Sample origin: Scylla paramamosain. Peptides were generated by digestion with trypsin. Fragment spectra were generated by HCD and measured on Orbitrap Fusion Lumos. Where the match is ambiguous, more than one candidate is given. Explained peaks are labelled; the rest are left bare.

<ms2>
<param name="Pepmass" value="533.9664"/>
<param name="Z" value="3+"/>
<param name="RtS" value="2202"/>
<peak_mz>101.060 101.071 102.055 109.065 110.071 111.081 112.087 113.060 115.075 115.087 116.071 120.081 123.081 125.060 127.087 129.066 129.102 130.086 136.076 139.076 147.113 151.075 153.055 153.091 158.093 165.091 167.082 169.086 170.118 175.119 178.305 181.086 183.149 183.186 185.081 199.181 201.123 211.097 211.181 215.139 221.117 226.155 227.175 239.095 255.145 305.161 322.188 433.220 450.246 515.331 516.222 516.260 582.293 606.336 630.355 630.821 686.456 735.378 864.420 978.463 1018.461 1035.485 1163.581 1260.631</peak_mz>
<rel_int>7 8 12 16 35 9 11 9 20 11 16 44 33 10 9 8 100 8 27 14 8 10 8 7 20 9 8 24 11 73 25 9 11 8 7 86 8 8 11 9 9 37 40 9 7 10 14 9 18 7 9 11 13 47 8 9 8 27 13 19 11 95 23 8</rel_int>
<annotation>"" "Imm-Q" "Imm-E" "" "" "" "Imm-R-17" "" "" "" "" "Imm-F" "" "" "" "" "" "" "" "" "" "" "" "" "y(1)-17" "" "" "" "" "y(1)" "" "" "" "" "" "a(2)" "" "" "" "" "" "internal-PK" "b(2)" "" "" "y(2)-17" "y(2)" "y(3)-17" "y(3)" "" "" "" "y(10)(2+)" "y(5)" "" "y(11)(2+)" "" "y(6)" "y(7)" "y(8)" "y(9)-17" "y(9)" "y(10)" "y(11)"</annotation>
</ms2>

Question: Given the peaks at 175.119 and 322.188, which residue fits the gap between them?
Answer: Gap 147.069: phenylalanine (F), residue mass 147.068.

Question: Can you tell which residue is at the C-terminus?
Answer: R, arginine.

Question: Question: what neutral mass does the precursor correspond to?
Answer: 1598.877 Da, obtained as 3 × (m/z − 1.00728).

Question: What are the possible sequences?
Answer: LLLPKGNEEGVQFR, probability 99%

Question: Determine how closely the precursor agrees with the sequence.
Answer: Calculation gives m/z 533.9666, hence an error of -0.4 ppm.

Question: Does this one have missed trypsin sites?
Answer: No cut occurred after K5, so the count is 1.

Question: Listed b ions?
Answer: b2.